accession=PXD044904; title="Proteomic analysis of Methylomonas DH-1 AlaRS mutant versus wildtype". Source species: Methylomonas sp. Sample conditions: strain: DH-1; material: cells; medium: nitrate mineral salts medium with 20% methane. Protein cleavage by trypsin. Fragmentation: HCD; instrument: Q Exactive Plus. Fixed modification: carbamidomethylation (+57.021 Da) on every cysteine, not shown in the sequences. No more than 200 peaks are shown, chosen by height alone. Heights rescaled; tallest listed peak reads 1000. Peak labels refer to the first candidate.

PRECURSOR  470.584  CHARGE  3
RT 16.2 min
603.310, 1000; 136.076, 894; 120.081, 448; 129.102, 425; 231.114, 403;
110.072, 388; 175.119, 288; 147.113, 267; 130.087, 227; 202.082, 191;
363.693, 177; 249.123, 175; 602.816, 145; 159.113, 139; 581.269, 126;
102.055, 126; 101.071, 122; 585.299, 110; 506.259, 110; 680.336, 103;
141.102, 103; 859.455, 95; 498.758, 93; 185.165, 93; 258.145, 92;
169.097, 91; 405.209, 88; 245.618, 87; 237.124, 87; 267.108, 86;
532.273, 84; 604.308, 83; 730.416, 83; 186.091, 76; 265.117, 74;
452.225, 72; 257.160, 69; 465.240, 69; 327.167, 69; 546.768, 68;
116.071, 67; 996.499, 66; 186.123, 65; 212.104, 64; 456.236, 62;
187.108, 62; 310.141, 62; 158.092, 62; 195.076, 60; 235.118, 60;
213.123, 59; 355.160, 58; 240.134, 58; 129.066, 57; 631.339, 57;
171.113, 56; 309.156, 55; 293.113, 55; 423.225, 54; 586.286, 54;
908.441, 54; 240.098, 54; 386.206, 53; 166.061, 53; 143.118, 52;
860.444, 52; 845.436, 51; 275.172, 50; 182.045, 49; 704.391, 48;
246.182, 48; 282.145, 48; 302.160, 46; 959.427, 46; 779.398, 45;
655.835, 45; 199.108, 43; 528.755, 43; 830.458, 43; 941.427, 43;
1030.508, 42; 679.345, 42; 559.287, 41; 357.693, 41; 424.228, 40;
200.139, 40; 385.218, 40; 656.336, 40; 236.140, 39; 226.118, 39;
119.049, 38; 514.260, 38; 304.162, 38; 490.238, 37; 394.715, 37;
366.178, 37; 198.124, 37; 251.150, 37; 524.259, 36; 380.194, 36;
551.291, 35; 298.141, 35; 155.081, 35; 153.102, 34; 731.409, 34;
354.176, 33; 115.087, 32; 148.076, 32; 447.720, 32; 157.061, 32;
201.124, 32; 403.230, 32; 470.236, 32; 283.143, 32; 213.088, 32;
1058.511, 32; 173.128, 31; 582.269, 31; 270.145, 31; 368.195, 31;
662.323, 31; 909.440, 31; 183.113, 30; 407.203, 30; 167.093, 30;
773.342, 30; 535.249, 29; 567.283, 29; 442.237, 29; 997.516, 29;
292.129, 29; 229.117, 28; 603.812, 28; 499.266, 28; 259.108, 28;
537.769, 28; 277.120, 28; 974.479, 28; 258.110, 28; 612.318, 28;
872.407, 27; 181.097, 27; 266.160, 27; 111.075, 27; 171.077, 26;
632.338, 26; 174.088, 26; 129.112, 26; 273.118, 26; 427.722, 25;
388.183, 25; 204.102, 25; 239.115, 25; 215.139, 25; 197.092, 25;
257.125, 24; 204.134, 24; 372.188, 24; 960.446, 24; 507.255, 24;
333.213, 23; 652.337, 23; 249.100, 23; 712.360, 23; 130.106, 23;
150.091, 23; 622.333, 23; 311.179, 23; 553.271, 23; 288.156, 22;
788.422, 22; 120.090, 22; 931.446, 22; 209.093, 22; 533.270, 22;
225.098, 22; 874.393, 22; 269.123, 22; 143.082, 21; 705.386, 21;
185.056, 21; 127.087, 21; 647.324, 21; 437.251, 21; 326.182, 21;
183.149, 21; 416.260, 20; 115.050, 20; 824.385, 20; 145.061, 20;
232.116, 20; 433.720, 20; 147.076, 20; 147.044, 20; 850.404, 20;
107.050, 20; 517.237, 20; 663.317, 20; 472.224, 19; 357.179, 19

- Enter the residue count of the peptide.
  It has 12 residues.

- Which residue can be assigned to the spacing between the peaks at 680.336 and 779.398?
  The gap equals 99.062 and corresponds to valine (V), which has a residue mass of 99.068.

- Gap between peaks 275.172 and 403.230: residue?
  Subtraction gives 128.058, which matches the residue mass of glutamine (Q) (128.059).

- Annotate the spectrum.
  y10-18^2 at 603.310, y1-18 at 129.102, imm H at 110.072, y1 at 147.113, y1-17 at 130.087, a2 at 159.113, imm E at 102.055, imm Q at 101.071, b6 at 680.336, y7 at 859.455, y8^2 at 498.758, y2-17 at 258.145, b2-18 at 169.097, y4 at 532.273, y6 at 730.416, internal-SNLH at 452.225, y2-18 at 257.160, y8 at 996.499, b2 at 187.108, y5 at 631.339, y3-17 at 386.206, y2 at 275.172, b7 at 779.398, y11^2 at 655.835, b10-18^2 at 559.287, y3-18 at 385.218, y11^2 iso1 at 656.336, y4-18 at 514.260, y8-17^2 at 490.238, internal-HEV at 366.178, internal-LHE at 380.194, b5 at 551.291, y3 at 403.230, b3-18 at 283.143, b6-18 at 662.323, y10-18^2 iso1 at 603.812, y10^2 at 612.318, imm H iso1 at 111.075, y5 iso1 at 632.338, a6 at 652.337, y1-18 iso1 at 130.106, y11-17^2 at 647.324, b6-17 at 663.317, internal-VEQ at 357.179

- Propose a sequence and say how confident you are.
  1. VSNLHEVVEQQK: firm

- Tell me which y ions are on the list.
  y1, y2, y3, y4, y5, y6, y7, y8, y10 and y11.

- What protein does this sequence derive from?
  Uncharacterized protein (EDE11_12020, A0ABY2CNJ3, Methylomonas methanica), residues 131 to 142; the same sequence is also encoded elsewhere (other genes: 5).

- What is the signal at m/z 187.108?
  The annotation at m/z 187.108 is b2, which stands for the first 2 residues (VS), charge 1+.